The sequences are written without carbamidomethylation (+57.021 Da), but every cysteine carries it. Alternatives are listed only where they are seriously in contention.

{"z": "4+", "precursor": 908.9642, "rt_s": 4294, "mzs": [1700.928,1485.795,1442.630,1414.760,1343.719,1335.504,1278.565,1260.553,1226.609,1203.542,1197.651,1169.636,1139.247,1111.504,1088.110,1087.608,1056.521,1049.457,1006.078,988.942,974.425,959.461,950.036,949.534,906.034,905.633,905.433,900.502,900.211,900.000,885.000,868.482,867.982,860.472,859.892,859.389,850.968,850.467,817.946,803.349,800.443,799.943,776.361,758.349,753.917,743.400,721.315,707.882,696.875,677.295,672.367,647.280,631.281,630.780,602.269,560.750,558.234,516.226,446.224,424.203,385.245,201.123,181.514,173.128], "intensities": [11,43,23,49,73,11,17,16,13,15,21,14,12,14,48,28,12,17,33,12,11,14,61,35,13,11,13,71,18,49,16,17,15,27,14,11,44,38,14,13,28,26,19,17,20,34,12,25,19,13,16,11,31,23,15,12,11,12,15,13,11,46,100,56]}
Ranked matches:
1. TVSGACTVASDATGYYLVVTLAAGTPFVSGDEVLIK	0.60
Peaks accounted for:
ion	m/z
y8	860.472
b2	201.123
b7	677.295
b8	776.361
b11	1049.457
b14	1278.565
y13-H2O	1343.719
y13-H2O 2+	672.367
y14-H2O	1414.760
y14-H2O 2+	707.882
y15-H2O	1485.795
y15-H2O 2+	743.400
y16-H2O 2+	799.943
y16-NH3 2+	800.443
y17-H2O 2+	850.467
y18-H2O 2+	900.000
y18-NH3 2+	900.502
y19-H2O 2+	949.534
y19-NH3 2+	950.036
y20-H2O 2+	1006.078
y21-H2O 2+	1087.608
y21-NH3 2+	1088.110
y22-NH3 2+	1169.636
y23-H2O 2+	1197.651
b6-H2O	558.234
b8-H2O	758.349
b13-H2O	1203.542
b14-H2O	1260.553
a2	173.128
int VTLA	385.245
y17-H2O 2+ isotope	850.968

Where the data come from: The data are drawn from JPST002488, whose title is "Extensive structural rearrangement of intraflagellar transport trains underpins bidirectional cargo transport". Taxonomy: Chlamydomonas reinhardtii. Experimental condition: strain: CC-4422 (dhc1b-3, mt+); genotype: dhc1b-3 temperature-sensitive dynein-2 heavy chain mutant; material: cilia; treatment: 34 °C for 10 hours, in situ DSSO cross-linking; medium: Tris-acetate-phosphate (TAP); extract: DSSO cross-linked peptides, size exclusion chromatography fraction; fraction: SEC B2. Digestion was done with trypsin. Note that the instrument was Orbitrap Eclipse.